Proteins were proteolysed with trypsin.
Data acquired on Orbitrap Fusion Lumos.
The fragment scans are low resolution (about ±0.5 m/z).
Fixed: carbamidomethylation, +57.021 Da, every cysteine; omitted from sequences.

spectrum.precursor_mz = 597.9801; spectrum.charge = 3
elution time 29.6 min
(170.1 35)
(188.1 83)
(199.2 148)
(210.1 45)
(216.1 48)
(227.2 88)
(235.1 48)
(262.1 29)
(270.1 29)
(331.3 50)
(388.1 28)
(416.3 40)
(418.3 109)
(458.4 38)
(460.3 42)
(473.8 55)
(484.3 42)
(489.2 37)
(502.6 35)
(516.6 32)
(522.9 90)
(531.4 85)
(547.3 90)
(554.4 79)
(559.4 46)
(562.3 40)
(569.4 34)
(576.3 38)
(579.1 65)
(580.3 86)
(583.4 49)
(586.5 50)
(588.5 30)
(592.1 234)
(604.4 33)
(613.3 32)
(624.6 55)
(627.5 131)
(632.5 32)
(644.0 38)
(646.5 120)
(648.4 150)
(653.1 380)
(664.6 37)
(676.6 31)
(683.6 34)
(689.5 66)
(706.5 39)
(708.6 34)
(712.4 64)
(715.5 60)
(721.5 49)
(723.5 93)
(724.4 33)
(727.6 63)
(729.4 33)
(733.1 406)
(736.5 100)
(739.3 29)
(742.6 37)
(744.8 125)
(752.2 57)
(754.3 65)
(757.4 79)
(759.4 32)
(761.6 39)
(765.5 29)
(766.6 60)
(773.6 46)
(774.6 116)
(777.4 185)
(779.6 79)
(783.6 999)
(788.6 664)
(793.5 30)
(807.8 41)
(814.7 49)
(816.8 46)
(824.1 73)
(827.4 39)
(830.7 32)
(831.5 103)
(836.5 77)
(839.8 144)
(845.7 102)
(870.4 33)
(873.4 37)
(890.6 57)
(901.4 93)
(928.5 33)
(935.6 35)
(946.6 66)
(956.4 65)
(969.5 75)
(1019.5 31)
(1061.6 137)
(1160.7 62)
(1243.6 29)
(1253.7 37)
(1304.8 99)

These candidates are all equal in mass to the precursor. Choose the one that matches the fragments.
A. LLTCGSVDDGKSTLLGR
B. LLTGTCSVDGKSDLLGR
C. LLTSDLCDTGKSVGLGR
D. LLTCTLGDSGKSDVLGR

Choice A, LLTCGSVDDGKSTLLGR. Matching the b and y ions to the spectrum gives 21 for A, 9 for B, 10 for C and 15 for D.

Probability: 0.99
Ions assigned: 199.2 a2 | 227.2 b2 | 416.3 y8^2+ | 458.4 y4 | 473.8 y9^2+ | 531.4 y10^2+ | 559.4 y5 | 592.1 parent-H2O^3+ | 624.6 y12^2+ | 632.5 b6 | 646.5 y6 | 653.1 y13^2+ | 733.1 y14^2+ | 774.6 y7 | 783.6 y15^2+ | 831.5 y8 | 839.8 y16^2+ | 946.6 y9 | 1061.6 y10 | 1160.7 y11 | 1304.8 y13